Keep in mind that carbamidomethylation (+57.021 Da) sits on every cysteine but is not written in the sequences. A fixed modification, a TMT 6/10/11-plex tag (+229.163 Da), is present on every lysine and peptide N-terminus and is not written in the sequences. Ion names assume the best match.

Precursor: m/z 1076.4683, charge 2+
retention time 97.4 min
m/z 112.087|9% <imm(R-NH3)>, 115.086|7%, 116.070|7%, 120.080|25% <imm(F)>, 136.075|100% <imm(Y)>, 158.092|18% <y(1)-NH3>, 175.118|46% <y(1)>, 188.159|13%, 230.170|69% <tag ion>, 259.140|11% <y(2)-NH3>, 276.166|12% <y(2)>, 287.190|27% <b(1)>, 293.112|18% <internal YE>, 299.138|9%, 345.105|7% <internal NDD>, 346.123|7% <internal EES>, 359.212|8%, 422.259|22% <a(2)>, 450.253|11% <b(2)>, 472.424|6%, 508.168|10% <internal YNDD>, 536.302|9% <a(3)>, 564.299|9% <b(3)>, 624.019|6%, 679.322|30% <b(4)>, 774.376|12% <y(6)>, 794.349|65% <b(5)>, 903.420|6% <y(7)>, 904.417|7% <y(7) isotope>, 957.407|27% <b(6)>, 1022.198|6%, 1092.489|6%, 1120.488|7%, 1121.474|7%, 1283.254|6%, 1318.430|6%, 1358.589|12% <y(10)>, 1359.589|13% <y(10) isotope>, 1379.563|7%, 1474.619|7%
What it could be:
* GYNDDYYEESYFTTR [confident, 99%]
PTMs: only the fixed ones
Theoretical neutral mass: 2150.9272 Da
Intensity explained: 85%
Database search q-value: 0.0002
Protein: Emerin (EMD, P50402)
Position in protein: 89-103

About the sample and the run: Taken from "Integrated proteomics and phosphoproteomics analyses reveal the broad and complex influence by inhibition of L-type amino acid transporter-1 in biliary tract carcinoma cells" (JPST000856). The sample was obtained from Homo sapiens. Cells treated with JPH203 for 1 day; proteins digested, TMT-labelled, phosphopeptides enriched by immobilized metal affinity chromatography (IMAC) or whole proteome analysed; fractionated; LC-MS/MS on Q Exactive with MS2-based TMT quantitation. Sample details: strain: KKU-213; material: biliary tract cancer cells; extract: whole proteome. The proteins were cleaved with trypsin. Spectrometer: Q Exactive.